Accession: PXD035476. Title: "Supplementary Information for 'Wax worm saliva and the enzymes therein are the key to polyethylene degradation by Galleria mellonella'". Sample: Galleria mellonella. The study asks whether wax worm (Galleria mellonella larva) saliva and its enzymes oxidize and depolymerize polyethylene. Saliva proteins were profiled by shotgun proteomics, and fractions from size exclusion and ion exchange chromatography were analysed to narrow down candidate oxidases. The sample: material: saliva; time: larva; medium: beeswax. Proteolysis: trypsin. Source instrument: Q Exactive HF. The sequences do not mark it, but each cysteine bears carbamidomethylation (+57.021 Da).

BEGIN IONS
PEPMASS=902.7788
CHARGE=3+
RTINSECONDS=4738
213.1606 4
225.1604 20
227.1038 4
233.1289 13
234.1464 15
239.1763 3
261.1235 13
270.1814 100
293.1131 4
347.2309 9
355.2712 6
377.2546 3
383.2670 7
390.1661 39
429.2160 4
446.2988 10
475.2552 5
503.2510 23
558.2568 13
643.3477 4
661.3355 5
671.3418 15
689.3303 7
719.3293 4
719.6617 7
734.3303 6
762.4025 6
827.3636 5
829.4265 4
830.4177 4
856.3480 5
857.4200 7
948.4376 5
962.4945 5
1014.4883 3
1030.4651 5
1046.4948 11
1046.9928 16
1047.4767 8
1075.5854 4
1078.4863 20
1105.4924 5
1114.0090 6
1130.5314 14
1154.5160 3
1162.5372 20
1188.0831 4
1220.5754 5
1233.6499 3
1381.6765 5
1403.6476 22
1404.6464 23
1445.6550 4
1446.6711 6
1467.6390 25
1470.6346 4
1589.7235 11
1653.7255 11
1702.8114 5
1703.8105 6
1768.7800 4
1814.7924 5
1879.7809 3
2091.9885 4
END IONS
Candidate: GIVLPAPYEIWPEYFM[+15.9949]NSDVLSK plus a sodium ion in place of a proton (+21.982 Da), site not determined
Probability: 90%
Measured neutral mass: 2705.315 Da
Peak labels: 234.15 (y2), 347.23 (y3), 446.30 (y4), 762.40 (y7), 1467.64 (y12), 734.33 (y12^2+), 1653.73 (y13), 827.36 (y13^2+), 948.44 (y15^2+), 1078.49 (y17^2+), 1114.01 (y18^2+), 1162.54 (y19^2+), 270.18 (b3), 383.27 (b4), 1403.65 (y12-CH4SO), 1589.72 (y13-CH4SO), 1702.81 (y14-CH4SO), 2091.99 (y17-CH4SO), 1046.49 (y17-CH4SO^2+), 1105.49 (y18-NH3^2+), 1130.53 (y19-CH4SO^2+), 355.27 (a4), 390.17 (internal PYE), 429.22 (internal EIW), 503.25 (internal PYEI), 558.26 (internal PAPYE), 671.34 (internal PAPYEI), 689.33 (internal PYEIW), 1046.99 (y17-CH4SO^2+ isotope), 1404.65 (y12-CH4SO isotope), 1703.81 (y14-CH4SO isotope)